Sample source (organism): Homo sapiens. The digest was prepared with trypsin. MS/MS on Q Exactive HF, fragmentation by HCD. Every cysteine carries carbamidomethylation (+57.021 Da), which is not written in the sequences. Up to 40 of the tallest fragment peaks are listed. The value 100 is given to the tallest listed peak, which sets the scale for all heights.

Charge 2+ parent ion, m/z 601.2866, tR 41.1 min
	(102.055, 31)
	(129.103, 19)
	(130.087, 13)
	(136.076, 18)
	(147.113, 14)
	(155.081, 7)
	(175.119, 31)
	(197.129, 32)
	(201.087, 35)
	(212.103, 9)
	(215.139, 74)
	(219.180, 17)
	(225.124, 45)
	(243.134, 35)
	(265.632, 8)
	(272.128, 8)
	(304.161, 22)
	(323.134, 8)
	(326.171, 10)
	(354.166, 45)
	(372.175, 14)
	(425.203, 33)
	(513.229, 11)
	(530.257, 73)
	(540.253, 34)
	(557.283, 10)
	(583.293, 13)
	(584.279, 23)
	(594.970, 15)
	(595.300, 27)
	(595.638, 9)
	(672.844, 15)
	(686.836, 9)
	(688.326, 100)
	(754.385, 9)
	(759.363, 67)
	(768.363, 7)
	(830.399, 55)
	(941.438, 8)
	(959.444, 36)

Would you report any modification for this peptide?
Negative.

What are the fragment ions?
a1 = 102.06; y1 = 175.12; internal EA = 201.09; a2 = 215.14; b2-H2O = 225.12; b2 = 243.13; y2 = 304.16; b3-H2O = 354.17; b3 = 372.18; b4-H2O = 425.20; y4-NH3 = 513.23; y4 = 530.26; y6 = 688.33; y7 = 759.36; y8 = 830.40; y9-H2O = 941.44; y9 = 959.44

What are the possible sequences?
ELEAASAPEER
Confidence: 99%

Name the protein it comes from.
Eukaryotic translation initiation factor 4 gamma 3 (EIF4G3, O43432), residues 861 to 871.

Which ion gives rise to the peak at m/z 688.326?
The annotation at m/z 688.326 is y6, which stands for the last 6 residues (SAPEER), charge 1+.

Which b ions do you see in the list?
b2 and b3.